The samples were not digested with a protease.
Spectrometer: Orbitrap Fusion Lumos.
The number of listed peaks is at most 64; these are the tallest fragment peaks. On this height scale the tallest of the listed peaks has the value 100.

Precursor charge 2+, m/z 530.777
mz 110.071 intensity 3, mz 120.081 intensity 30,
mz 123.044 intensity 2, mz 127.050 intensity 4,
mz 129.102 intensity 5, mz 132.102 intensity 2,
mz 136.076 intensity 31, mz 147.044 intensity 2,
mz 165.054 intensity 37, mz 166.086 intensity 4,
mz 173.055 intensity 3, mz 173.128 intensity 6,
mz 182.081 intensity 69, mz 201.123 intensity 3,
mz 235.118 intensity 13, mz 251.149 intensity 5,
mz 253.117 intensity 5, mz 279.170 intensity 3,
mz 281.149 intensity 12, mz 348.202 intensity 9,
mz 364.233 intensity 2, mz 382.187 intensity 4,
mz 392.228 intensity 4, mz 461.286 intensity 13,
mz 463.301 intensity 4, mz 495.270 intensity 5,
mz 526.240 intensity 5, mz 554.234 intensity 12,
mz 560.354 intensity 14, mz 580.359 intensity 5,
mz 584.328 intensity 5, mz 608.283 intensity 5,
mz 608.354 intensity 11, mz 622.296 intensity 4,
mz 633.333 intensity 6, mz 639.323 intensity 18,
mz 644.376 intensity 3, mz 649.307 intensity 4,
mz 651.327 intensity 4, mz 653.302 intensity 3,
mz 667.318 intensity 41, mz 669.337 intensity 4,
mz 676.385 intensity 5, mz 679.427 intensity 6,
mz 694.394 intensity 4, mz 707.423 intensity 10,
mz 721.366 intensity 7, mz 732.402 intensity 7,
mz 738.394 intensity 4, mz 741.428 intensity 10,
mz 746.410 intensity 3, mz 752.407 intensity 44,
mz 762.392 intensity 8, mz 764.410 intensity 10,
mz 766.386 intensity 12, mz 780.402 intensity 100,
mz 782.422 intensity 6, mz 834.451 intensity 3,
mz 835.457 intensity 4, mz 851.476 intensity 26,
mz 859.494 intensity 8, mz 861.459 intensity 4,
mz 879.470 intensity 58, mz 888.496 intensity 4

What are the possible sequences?
GDFPHLLVY, probability 0.99

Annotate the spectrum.
110.071 (H immonium), 120.081 (F immonium), 136.076 (Y immonium), 173.055 (b2), 182.081 (y1), 235.118 (internal PH), 251.149 (internal HL), 281.149 (y2), 348.202 (internal PHL), 364.233 (internal HLL), 382.187 (internal FPH), 461.286 (internal PHLL), 463.301 (internal HLLV), 495.270 (internal FPHL), 526.240 (a5), 554.234 (b5), 560.354 (internal PHLLV), 639.323 (a6), 644.376 (y5), 649.307 (b6-H2O), 667.318 (b6), 741.428 (y6), 752.407 (a7), 762.392 (b7-H2O), 780.402 (b7), 851.476 (a8), 861.459 (b8-H2O), 879.470 (b8), 888.496 (y7)